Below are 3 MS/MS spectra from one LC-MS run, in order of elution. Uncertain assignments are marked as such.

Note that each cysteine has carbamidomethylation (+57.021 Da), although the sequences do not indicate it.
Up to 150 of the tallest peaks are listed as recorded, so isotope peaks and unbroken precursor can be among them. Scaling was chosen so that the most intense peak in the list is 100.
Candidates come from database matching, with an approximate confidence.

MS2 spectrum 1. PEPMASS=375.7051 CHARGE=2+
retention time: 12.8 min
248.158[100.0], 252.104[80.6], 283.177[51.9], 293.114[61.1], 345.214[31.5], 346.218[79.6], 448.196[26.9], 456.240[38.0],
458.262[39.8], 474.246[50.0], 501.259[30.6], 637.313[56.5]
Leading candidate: LTNSSTK - 0.50 / none of these - 0.50
Precursor neutral mass: 749.396 Da
Fragment assignments:
248.16 → y_2
637.31 → y_6

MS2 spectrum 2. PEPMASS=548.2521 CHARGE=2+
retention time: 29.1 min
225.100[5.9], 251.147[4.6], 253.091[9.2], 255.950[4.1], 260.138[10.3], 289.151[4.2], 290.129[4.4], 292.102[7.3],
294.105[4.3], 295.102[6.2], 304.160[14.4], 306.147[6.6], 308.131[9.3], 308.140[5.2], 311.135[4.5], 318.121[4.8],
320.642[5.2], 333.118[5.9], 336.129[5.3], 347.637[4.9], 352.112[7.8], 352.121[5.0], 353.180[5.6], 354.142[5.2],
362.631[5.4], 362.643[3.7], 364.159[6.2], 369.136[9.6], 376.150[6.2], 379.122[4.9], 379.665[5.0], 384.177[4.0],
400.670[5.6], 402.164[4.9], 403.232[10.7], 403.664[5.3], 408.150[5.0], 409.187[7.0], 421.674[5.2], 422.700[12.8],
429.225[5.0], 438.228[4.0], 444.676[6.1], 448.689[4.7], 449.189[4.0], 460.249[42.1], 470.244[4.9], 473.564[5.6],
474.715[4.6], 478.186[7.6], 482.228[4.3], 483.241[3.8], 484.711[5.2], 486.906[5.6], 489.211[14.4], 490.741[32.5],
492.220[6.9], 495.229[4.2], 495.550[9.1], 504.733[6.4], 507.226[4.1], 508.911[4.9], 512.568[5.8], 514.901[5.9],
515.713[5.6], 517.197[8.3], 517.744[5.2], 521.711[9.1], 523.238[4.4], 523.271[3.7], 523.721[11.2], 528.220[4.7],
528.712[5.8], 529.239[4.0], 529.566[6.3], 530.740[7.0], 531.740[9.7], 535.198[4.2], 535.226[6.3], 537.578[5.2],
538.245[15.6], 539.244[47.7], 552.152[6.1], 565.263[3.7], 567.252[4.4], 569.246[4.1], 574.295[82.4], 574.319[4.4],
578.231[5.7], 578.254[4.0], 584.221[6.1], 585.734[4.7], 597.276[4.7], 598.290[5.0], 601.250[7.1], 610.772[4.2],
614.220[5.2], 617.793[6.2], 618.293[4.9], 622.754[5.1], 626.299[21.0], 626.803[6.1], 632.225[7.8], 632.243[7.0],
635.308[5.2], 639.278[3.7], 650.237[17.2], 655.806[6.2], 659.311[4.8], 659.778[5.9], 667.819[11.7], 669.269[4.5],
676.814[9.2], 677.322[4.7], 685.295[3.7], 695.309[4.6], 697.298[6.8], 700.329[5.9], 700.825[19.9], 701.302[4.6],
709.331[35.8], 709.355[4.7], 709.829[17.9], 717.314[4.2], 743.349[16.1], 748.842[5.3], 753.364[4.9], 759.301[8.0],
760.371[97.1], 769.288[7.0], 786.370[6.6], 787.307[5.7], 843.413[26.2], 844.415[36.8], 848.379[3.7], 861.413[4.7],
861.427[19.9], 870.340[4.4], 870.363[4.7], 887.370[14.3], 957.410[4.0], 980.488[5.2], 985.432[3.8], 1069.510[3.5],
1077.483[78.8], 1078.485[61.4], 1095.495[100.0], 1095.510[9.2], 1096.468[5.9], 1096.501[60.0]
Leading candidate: no confident match
Precursor neutral mass: 1094.490 Da

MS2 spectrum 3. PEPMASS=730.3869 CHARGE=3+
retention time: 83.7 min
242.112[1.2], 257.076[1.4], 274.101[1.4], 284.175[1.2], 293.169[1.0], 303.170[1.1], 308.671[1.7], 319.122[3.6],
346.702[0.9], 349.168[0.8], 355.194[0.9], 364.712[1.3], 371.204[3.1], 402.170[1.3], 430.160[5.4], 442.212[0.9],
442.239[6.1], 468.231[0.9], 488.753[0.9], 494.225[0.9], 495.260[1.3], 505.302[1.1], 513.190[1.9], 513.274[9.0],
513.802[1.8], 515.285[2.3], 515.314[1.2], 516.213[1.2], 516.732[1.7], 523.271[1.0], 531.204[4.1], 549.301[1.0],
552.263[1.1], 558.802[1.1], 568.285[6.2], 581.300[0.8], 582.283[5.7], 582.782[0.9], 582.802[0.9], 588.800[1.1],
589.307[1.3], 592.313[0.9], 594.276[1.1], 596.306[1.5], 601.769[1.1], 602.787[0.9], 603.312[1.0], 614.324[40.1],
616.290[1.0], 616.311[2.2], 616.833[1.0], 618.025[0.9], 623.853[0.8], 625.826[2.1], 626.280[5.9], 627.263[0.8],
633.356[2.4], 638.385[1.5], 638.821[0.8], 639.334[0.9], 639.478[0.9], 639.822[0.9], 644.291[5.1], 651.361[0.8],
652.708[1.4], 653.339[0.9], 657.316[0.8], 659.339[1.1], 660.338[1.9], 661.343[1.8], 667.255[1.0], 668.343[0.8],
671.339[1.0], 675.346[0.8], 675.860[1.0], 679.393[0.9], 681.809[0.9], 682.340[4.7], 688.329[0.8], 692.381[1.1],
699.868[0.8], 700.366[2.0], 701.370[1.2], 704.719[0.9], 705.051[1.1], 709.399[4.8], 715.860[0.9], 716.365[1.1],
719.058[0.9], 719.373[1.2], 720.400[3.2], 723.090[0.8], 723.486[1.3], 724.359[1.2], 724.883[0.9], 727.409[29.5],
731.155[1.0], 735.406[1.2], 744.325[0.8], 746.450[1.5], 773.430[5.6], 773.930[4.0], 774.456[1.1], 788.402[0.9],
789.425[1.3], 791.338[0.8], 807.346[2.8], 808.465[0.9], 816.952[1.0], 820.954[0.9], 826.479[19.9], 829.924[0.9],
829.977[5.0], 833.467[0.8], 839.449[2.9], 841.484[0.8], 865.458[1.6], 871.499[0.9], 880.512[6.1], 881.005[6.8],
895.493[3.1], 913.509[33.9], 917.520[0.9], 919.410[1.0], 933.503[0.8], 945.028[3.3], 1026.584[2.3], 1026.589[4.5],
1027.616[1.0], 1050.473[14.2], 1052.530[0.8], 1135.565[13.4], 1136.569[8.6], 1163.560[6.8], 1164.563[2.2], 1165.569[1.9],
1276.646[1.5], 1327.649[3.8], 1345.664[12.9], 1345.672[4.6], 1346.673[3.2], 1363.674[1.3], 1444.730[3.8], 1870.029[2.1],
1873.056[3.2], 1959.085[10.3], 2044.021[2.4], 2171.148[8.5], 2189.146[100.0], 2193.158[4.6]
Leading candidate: unknown
Precursor neutral mass: 2188.139 Da

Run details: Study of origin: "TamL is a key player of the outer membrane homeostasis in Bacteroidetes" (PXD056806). Sample species: Flavobacterium johnsoniae. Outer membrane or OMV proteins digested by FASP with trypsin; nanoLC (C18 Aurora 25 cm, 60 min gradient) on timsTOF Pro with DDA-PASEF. The sample: medium: CYE medium. Digestion: trypsin. Spectra from timsTOF Pro.